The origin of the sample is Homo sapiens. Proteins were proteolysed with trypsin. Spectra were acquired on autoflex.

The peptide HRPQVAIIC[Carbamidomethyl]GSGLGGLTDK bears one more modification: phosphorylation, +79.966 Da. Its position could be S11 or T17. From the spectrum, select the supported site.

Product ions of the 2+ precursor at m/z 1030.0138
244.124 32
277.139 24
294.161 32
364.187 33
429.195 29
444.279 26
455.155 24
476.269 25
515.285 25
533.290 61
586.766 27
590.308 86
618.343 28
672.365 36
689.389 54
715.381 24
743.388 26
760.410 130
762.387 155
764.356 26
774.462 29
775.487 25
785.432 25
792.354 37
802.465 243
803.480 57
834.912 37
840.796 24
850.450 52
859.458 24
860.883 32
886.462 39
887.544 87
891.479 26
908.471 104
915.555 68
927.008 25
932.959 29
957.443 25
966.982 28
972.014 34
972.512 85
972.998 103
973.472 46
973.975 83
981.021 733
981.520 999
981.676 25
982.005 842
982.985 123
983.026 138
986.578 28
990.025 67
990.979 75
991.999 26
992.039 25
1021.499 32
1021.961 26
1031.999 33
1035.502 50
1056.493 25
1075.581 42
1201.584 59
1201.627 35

Modification site S11, peptide HRPQVAIIC[Carbamidomethyl]GS[Phospho]GLGGLTDK. Compatible with y5 at 533.290, y6 at 590.308 and y8 at 760.410: S11. Not compatible: T17.

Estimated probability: 99%
Ion assignments: b2-NH3 277.14, y4 476.27, y5-H2O 515.29, y5 533.29, y6 590.31, b5 618.34, b6-NH3 672.37, b6 689.39, y8-NH3 743.39, y8 760.41, b7-NH3 785.43, b7 802.47, y16^2 834.91, b17-H3PO4^2 850.45, y10-H3PO4 886.46, b8 915.56, p-H3PO4^2 981.02, p-H3PO4^2 M+1 981.52, p-NH3^2 1021.50, b9 1075.58, b11-H3PO4 1201.63